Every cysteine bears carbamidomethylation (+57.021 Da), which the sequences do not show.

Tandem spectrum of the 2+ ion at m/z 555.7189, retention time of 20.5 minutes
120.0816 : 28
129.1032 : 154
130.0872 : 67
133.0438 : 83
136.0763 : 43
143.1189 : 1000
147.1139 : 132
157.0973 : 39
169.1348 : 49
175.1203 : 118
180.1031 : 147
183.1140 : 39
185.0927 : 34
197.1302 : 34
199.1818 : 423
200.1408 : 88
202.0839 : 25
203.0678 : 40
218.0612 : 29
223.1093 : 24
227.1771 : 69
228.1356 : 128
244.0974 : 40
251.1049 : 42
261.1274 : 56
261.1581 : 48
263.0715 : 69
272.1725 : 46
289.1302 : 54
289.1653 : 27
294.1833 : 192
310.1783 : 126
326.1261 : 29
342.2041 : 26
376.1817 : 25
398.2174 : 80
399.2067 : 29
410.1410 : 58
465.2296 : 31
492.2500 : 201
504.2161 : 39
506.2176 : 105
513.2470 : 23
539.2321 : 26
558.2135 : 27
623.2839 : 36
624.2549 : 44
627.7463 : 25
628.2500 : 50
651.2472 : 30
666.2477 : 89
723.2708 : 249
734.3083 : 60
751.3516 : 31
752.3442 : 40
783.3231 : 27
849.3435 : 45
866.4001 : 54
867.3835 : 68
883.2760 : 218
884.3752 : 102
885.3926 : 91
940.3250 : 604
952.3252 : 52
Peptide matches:
1) GIGCGCGCGGR	99%
Modifications: only the fixed ones; Theoretical neutral mass: 1109.4165 Da; Matched intensity: 41%; Bond coverage: 7 of 10; Neutral mass: 1109.423 Da; Specificity: one end was not made by the enzyme; Order not fixed by the main ion series: G1-I2, G7-C8
Annotation: [(175.1203, "y1+"), (289.1653, "y3+"), (506.2176, "y5+"), (666.2477, "y6+"), (723.2708, "y7+"), (940.3250, "y9+"), (228.1356, "b3+"), (143.1189, "a2+"), (200.1408, "a3+"), (133.0438, "Imm-C(cam)")]

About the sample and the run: Source organism: Bombyx mori. The sample: material: whole animal; time: egg, freshly laid (white); stage: egg. The digestion used trypsin. The measurements used Orbitrap Exploris 480 as the mass spectrometer and HCD for fragmentation.